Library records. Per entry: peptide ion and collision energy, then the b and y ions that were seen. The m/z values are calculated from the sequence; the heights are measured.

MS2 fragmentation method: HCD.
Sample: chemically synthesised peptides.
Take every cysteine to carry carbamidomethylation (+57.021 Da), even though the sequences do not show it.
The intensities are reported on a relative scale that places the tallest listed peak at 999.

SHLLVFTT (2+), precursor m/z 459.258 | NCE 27
120.07 | 769 y1; 221.11 | 440 y2; 225.10 | 490 b2; 338.18 | 490 b3;
349.21 | 20 b6++; 368.18 | 30 y3; 399.73 | 80 b7++; 451.27 | 599 b4;
550.33 | 999 b5; 697.40 | 689 b6; 798.45 | 180 b7

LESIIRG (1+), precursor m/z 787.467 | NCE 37
243.13 | 689 b2; 330.17 | 639 b3; 345.22 | 160 y3; 545.34 | 420 y5;
674.38 | 999 y6

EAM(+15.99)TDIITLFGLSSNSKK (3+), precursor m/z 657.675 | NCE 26
147.11 | 60 y1; 201.09 | 60 b2; 348.12 | 60 b3; 382.22 | 30 y7++;
410.73 | 70 y8++; 484.26 | 150 y9++; 540.81 | 60 y10++; 563.31 | 70 y5;
591.33 | 370 y11++; 647.87 | 430 y12++; 650.35 | 190 y6; 677.28 | 20 b6;
704.41 | 350 y13++; 761.93 | 559 y14++; 763.43 | 110 y7; 812.45 | 999 y15++;
820.45 | 350 y8; 885.97 | 170 y16++; 921.49 | 20 y17++; 967.52 | 230 y9;
1080.60 | 50 y10; 1181.65 | 70 y11

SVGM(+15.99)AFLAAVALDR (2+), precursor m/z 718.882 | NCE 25
175.12 | 80 y1; 187.11 | 110 b2; 244.13 | 130 b3; 290.15 | 100 y2;
391.16 | 190 b4; 403.23 | 150 y3; 462.20 | 160 b5; 474.27 | 440 y4;
573.34 | 290 y5; 597.32 | 120 y11++; 609.27 | 120 b6; 625.83 | 310 y12++;
644.37 | 509 y6; 715.41 | 999 y7; 722.35 | 110 b7; 793.39 | 60 b8;
828.49 | 789 y8; 864.43 | 30 b9; 963.50 | 80 b10; 975.56 | 769 y9;
1046.60 | 779 y10; 1147.62 | 20 b12; 1193.63 | 70 y11; 1250.66 | 270 y12

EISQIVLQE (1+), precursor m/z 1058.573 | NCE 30
243.13 | 380 b2; 276.12 | 210 y2; 330.17 | 50 b3; 389.20 | 100 y3;
458.22 | 999 b4; 571.31 | 879 b5; 670.38 | 430 b6; 783.46 | 120 b7

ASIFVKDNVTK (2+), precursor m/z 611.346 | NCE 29
147.11 | 230 y1; 159.08 | 90 b2; 248.16 | 360 y2; 272.16 | 220 b3;
347.23 | 30 y3; 402.23 | 60 y7++; 419.23 | 220 b4; 461.27 | 140 y4;
475.77 | 619 y8++; 518.30 | 60 b5; 532.31 | 400 y9++; 575.83 | 290 y10++;
576.30 | 270 y5; 704.39 | 749 y6; 761.42 | 90 b7; 803.46 | 749 y7;
875.46 | 120 b8; 950.53 | 999 y8; 974.53 | 160 b9; 1063.61 | 130 y9;
1075.58 | 50 b10

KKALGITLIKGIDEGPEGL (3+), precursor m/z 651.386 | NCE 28
129.10 | 150 b2++; 132.10 | 300 y1; 189.12 | 500 y2; 257.20 | 30 b2;
318.17 | 20 y3; 328.23 | 30 b3; 356.74 | 20 b7++; 413.28 | 50 b8++;
415.22 | 150 y4; 441.32 | 30 b4; 469.82 | 30 b9++; 472.24 | 100 y5;
498.34 | 20 b5; 533.87 | 90 b10++; 562.38 | 50 b11++; 601.28 | 30 y6;
611.42 | 100 b6; 618.92 | 200 b12++; 676.44 | 140 b13++; 712.47 | 70 b7;
716.31 | 50 y7; 740.96 | 210 b14++; 769.47 | 999 b15++; 818.00 | 60 b16++;
825.56 | 90 b8; 882.52 | 729 b17++; 886.42 | 30 y9; 911.03 | 380 b18++;
938.64 | 150 b9; 1014.51 | 40 y10

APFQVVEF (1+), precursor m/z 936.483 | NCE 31
169.10 | 244 b2; 295.13 | 44 y2; 316.17 | 255 b3; 394.20 | 33 y3;
444.22 | 999 b4; 543.29 | 843 b5; 642.36 | 278 b6; 771.40 | 144 b7

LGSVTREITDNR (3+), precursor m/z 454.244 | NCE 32
171.11 | 80 b2; 175.12 | 40 y1; 258.14 | 10 b3; 289.16 | 579 y2;
404.19 | 20 y3; 502.76 | 90 y8++; 505.24 | 60 y4; 552.29 | 70 y9++;
595.81 | 320 y10++; 618.32 | 30 y5; 624.32 | 999 y11++; 743.40 | 20 b7;
747.36 | 30 y6; 903.46 | 30 y7

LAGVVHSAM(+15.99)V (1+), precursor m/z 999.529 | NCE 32
185.13 | 60 b2; 242.15 | 250 b3; 265.12 | 110 y2; 336.16 | 60 y3;
341.22 | 529 b4; 423.19 | 70 y4; 440.29 | 250 b5; 560.25 | 999 y5;
577.35 | 939 b6; 659.32 | 240 y6; 664.38 | 629 b7; 735.41 | 450 b8;
758.39 | 20 y7; 815.41 | 100 y8; 882.45 | 180 b9; 886.45 | 40 y9

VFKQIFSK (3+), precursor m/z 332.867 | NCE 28
147.11 | 739 y1; 234.14 | 999 y2; 247.14 | 60 b2; 375.24 | 40 b3;
375.73 | 430 y6++; 381.21 | 969 y3; 449.26 | 450 y7++; 494.30 | 460 y4;
503.30 | 140 b4; 616.38 | 30 b5; 622.36 | 979 y5; 750.45 | 390 y6

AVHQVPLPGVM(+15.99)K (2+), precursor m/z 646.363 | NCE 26
147.11 | 80 y1; 294.15 | 160 y2; 308.17 | 440 b3; 436.23 | 470 b4;
535.30 | 869 b5; 547.29 | 390 y5; 561.31 | 869 y10++; 610.84 | 40 y11++;
660.37 | 50 y6; 745.44 | 190 b7; 757.43 | 999 y7; 856.50 | 290 y8;
984.55 | 240 y9; 998.58 | 70 b10; 1121.61 | 40 y10; 1145.61 | 20 b11

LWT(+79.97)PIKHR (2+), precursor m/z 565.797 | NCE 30
175.12 | 210 y1; 300.17 | 290 b2; 312.18 | 210 y2; 325.71 | 90 y5++;
416.22 | 110 y6++; 440.27 | 130 y3; 481.18 | 220 b3; 509.26 | 190 y7++;
650.41 | 999 y5; 831.42 | 60 y6

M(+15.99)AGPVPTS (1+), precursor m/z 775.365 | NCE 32
207.10 | 30 y2; 219.08 | 539 b2; 276.10 | 260 b3; 304.15 | 999 y3;
373.15 | 70 b4; 403.22 | 10 y4; 472.22 | 739 b5; 500.27 | 70 y5;
557.29 | 90 y6; 569.28 | 20 b6; 628.33 | 10 y7; 670.32 | 40 b7